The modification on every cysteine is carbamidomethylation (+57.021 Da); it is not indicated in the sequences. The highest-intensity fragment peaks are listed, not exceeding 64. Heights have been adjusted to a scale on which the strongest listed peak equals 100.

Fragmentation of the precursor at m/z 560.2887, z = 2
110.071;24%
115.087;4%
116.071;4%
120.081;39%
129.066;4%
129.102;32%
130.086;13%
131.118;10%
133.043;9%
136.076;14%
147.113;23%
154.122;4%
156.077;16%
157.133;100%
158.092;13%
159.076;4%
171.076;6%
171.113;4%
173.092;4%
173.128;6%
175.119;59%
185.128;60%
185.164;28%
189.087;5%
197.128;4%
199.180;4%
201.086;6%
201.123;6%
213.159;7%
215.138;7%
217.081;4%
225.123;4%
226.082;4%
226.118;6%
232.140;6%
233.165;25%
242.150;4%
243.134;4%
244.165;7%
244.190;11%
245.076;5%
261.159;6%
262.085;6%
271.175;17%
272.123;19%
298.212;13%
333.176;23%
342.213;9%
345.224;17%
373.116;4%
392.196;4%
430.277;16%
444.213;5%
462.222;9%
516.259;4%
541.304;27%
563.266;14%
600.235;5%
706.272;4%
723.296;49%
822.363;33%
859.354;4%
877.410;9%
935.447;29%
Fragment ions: 147.113: y1 +K, 333.176: y3 +GE, 462.222: y4 +E, 563.266: y5 +T, 723.296: y6 +C, 822.363: y7 +V, 935.447: y8 +L, 185.128: b2 +AI, 298.212: b3 +L, 129.102: y1-H2O, 130.086: y1-NH3, 444.213: y4-H2O, 706.272: y6-NH3, 516.259: y9-NH3^2, 157.133: a2, 185.164: int. LV-CO, 213.159: int. LV, 262.085: int. CT, 133.043: Imm-C(cam)
Proposed sequence: AILVCTEGEK
Reliability: high
Next best: none in contention
Formula: C47H82N12O17S
Calculated monoisotopic mass: 1118.5642 Da
Matched intensity: 50%
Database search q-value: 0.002
Measured neutral mass: 1118.563 Da
Order not shown by the fragments: A1-I2, G8-E9

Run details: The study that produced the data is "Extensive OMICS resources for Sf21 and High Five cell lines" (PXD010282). The study's record names Spodoptera frugiperda and Trichoplusia ni. Experimental condition: strain: Sf21; material: cells; extract: tryptic peptides, high pH reversed-phase prefractionated; method: MaxQuant Andromeda peak list, HCD FTMS. Digest: trypsin. Processing: isotope clusters collapsed and converted to charge 1; other peaks left as measured.